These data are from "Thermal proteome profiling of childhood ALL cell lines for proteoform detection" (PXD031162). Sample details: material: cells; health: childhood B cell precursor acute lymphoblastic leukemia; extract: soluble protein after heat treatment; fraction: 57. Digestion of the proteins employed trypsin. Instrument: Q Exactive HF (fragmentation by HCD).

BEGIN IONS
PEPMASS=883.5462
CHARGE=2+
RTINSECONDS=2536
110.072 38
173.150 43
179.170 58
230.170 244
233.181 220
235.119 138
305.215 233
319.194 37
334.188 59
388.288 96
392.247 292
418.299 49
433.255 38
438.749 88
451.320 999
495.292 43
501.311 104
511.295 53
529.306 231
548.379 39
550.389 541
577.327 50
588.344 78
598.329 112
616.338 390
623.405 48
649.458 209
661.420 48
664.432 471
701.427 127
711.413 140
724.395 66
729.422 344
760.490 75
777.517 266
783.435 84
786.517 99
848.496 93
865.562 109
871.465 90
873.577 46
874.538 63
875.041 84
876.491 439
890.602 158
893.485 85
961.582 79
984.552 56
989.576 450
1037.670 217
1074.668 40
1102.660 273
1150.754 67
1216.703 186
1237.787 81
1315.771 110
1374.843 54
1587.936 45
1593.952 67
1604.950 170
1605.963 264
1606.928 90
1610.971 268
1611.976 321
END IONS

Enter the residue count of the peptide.
The peptide is 10 residues long.

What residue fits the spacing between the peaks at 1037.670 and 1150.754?
The match is leucine or isoleucine (L/I): gap 113.084, residue mass 113.084.

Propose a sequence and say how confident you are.
(tmtpro)-SHSIFLINVK(tmtpro)
Match probability: 99%
Competing matches: n/a

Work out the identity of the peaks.
451.32 [y1], 550.39 [y2], 664.43 [y3], 777.52 [y4], 890.60 [y5], 1037.67 [y6], 1150.75 [y7], 1237.79 [y8], 1374.84 [y9], 392.25 [b1], 529.31 [b2], 616.34 [b3], 729.42 [b4], 876.49 [b5], 438.75 [b5^2], 989.58 [b6], 495.29 [b6^2], 1102.66 [b7], 1216.70 [b8], 1315.77 [b9], 760.49 [y4-NH3], 873.58 [y5-NH3], 511.30 [b2-H2O], 598.33 [b3-H2O], 711.41 [b4-H2O], 501.31 [a2], 588.34 [a3], 701.43 [a4], 848.50 [a5], 961.58 [a6], 1074.67 [a7], 874.54 [parent-H2O^2], 875.04 [parent-NH3^2], 110.07 [immonium H], 305.22 [tag ion]

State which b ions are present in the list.
b1, b2, b3, b4, b5, b6, b7, b8 and b9.